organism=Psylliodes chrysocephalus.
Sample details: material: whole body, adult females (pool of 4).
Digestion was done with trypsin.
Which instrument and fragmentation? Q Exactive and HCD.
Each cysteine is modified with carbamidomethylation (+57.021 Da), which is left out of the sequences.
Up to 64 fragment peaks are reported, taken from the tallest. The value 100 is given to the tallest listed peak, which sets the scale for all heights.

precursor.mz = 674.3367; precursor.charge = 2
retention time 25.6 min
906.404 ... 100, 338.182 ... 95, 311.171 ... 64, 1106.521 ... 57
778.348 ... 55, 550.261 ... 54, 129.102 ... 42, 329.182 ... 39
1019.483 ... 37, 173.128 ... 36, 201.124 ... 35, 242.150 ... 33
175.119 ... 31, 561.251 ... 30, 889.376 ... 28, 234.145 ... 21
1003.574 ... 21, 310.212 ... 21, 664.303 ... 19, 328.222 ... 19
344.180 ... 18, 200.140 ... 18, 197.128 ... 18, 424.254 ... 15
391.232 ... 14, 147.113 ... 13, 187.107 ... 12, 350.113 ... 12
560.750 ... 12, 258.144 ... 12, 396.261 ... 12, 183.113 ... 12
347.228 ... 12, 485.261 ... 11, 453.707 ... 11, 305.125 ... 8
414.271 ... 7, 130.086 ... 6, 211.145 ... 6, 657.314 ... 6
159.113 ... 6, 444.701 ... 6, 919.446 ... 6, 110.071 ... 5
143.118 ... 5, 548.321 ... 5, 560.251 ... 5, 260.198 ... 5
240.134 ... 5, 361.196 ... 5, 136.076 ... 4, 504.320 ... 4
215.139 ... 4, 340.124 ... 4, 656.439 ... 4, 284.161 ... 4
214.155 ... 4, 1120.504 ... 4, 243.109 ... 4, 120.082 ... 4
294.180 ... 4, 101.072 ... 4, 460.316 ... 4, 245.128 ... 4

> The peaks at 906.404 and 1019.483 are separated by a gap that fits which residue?
The spacing of 113.079 matches leucine or isoleucine (L/I), whose residue mass is 113.084.

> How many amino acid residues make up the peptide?
It has 12 residues.

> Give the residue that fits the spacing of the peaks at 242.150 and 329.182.
The gap equals 87.032 and corresponds to serine (S), which has a residue mass of 87.032.

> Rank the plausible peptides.
AGISIQNNPDYR
Chance of being right: 99%

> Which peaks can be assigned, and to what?
101.07 (a2+) | 136.08 (imm(Y)) | 173.13 (int IS-CO) | 175.12 (y1+) | 183.11 (int IS-H2O) | 201.12 (int IS) | 214.16 (a3+) | 240.13 (int GIS-H2O) | 242.15 (b3+) | 243.11 (int QN) | 258.14 (int GIS) | 311.17 (b4-H2O+) | 329.18 (b4+) | 338.18 (y2+) | 424.25 (b5-H2O+) | 444.70 (y7-H2O++) | 453.71 (y7++) | 550.26 (y4+) | 664.30 (y5+) | 778.35 (y6+) | 889.38 (y7-NH3+) | 906.40 (y7+) | 1019.48 (y8+) | 1106.52 (y9+)